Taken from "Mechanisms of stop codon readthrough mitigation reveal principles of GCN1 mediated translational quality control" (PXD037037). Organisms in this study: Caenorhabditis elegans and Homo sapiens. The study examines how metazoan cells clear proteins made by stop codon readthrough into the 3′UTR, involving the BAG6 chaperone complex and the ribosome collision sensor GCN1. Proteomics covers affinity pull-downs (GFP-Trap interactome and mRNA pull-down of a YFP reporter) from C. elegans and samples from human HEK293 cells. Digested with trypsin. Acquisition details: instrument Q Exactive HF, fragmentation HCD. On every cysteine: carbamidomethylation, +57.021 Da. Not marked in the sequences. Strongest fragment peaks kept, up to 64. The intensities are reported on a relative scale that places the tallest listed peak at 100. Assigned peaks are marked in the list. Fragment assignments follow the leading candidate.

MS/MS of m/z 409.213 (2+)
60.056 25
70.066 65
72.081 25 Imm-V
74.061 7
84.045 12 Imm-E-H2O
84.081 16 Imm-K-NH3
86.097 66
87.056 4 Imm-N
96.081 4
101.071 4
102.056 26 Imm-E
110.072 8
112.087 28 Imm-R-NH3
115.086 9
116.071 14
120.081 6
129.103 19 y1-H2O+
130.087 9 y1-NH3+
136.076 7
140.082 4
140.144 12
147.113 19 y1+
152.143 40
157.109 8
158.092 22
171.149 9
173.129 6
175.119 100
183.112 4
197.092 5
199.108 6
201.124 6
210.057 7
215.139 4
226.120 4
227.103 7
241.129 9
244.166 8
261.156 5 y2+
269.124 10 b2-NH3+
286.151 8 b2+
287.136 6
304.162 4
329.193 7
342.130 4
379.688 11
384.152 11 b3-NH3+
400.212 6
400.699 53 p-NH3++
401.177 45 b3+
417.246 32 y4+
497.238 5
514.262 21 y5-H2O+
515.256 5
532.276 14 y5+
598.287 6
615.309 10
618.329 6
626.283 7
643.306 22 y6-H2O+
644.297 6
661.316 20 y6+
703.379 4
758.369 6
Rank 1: REDGVNK
Confidence: high, 95%
Modifications: none; Chemical formula: C32H56N12O13; Calculated mass: 816.4090 Da; Intensity explained: 41%; Bond coverage: 5 of 6; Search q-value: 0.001; Protein's organism: Caenorhabditis elegans; Order not fixed by the main ion series: G4-V5